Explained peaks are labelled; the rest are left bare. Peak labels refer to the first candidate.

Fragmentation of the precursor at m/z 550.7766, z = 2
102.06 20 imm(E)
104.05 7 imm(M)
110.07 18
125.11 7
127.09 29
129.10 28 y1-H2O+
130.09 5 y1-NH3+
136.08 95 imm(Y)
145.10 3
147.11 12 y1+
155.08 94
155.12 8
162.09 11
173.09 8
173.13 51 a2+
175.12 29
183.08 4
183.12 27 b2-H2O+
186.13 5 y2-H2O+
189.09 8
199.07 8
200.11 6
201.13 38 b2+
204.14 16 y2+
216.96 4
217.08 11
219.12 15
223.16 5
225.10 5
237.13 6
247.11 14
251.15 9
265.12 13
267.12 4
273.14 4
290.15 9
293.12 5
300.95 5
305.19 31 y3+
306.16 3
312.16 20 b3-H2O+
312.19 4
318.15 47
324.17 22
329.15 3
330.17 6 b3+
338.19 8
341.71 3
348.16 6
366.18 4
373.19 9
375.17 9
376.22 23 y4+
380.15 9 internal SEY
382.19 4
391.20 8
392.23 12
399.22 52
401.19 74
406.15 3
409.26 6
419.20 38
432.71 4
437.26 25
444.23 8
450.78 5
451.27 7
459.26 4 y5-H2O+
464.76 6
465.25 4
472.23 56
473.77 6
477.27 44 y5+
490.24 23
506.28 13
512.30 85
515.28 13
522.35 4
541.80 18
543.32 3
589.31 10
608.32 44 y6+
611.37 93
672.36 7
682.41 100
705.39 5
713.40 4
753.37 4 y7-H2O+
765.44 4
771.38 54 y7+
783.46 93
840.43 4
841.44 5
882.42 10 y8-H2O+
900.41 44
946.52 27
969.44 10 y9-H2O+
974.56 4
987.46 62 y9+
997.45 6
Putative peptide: LSEYMTATGK
Match probability: 99%
Modified residues: none | Molecular formula: C47H77N11O17S | Calculated mass: 1099.5220 Da | Bond coverage: 9 of 9 | Taxon: Brochothrix thermosphacta

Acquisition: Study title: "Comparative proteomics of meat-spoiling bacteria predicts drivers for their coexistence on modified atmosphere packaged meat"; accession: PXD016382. Sample conditions: material: bacterial cells; medium: meat simulation medium; time: exponential growth phase. Digested with trypsin. Measured on Q Exactive HF-X (HCD).